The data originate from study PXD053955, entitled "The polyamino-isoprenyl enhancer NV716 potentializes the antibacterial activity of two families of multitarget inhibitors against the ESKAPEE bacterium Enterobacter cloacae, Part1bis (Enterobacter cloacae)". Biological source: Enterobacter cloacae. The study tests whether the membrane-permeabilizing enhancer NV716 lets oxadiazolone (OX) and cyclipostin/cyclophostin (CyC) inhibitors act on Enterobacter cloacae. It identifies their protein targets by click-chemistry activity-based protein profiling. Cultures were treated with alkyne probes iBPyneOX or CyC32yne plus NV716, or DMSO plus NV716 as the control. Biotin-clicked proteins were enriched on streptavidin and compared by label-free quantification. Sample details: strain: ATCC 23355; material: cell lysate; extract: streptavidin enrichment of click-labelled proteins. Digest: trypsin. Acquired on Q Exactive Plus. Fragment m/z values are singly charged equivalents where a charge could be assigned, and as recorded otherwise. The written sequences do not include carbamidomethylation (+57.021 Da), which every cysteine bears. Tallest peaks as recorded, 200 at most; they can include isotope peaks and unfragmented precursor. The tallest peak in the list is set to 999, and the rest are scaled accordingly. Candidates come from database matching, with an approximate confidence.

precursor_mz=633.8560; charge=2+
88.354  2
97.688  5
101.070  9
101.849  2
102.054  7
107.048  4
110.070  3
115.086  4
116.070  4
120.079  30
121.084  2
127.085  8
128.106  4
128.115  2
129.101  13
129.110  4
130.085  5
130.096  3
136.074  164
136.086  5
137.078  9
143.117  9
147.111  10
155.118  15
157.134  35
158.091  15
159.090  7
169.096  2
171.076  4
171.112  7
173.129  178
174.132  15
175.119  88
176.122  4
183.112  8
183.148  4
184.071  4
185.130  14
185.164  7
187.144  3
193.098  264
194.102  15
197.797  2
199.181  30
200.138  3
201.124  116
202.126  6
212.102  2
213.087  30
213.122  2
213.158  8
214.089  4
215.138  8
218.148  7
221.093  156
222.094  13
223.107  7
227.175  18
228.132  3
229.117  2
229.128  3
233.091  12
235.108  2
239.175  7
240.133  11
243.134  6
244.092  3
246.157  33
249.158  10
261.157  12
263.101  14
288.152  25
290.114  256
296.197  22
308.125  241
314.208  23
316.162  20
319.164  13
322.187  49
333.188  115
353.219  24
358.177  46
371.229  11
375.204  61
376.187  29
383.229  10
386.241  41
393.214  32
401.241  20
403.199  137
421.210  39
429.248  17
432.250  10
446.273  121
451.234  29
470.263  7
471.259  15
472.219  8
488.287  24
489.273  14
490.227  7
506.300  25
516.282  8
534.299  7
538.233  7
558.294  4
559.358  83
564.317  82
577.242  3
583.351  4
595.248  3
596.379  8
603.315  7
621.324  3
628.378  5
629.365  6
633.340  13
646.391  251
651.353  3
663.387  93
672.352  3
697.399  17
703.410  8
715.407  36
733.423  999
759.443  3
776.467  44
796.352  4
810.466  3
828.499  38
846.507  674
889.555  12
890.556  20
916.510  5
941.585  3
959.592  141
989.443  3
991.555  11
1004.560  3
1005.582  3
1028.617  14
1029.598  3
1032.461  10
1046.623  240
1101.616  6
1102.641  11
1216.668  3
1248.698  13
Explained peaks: 136.074 is Imm-Y, 137.078 is Imm-Y isotope, 158.091 is y1-NH3, 173.129 is int SL-CO, 174.132 is int SL-CO isotope, 175.119 is y1, 176.122 is y1 isotope, 183.112 is int SL-H2O, 193.098 is a2, 194.102 is a2 isotope, 199.181 is int LL-CO, 201.124 is int SL, 202.126 is int SL isotope, 221.093 is b2, 222.094 is b2 isotope, 227.175 is int LL, 229.128 is y2-NH3, 246.157 is y2, 290.114 is b3-H2O, 296.197 is int SLL-H2O, 308.125 is b3, 314.208 is int SLL, 316.162 is y3-NH3, 333.188 is y3, 393.214 is a4, 401.241 is int SLLS, 403.199 is b4-H2O, 421.210 is b4, 429.248 is y4-NH3, 446.273 is y4, 506.300 is a5, 516.282 is b5-H2O, 534.299 is b5, 559.358 is y5, 603.315 is b6-H2O, 621.324 is b6, 628.378 is y6-H2O, 629.365 is y6-NH3, 646.391 is y6, 715.407 is y7-H2O, 733.423 is y7, 828.499 is y8-H2O, 846.507 is y8, 916.510 is b9-H2O, 941.585 is y9-H2O, 959.592 is y9, 1028.617 is y10-H2O, 1029.598 is y10-NH3, 1046.623 is y10
Candidate: GYSLLSSLLSAR (prob. 99%)
Mods: none
Chemical formula: C56H95N15O18
Precursor error: -0.4 ppm
Bond coverage: 10 of 11
Source protein: Uncharacterized protein (HWQ14_22900, A0A7H8UKB6)
Protein positions: 159-170
Organism: Enterobacter cloacae
Neutral mass: 1265.697 Da
Order not shown by the fragments: G1-Y2